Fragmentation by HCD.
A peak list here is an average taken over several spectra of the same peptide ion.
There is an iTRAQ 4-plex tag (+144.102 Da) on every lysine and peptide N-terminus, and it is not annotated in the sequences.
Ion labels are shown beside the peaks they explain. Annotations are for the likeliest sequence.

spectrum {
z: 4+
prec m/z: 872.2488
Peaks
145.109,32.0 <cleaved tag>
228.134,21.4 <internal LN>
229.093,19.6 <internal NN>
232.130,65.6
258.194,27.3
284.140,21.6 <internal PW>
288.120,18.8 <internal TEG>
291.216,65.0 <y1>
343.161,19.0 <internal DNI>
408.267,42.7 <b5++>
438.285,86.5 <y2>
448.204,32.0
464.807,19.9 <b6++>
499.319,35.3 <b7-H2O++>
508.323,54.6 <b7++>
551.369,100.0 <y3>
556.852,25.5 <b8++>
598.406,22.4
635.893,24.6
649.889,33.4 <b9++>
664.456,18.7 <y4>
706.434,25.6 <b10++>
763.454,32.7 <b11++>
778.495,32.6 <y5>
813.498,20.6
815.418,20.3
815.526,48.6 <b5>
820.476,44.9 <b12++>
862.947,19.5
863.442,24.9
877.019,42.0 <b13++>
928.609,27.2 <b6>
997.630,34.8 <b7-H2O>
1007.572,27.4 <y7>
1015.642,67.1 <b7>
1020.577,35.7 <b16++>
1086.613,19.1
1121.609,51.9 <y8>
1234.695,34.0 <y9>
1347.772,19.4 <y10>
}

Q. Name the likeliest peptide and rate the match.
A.
#1 KVIADLSPWLNNLTEGVIINNDNILFK	firm

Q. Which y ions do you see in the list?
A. y1, y2, y3, y4, y5, y7, y8, y9 and y10.

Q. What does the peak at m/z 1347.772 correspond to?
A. Peak m/z 1347.772 -> y10: the last 10 residues (IINNDNILFK), charge 1+.

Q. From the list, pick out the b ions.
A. b5, b6, b7, b8, b9, b10, b11, b12, b13 and b16.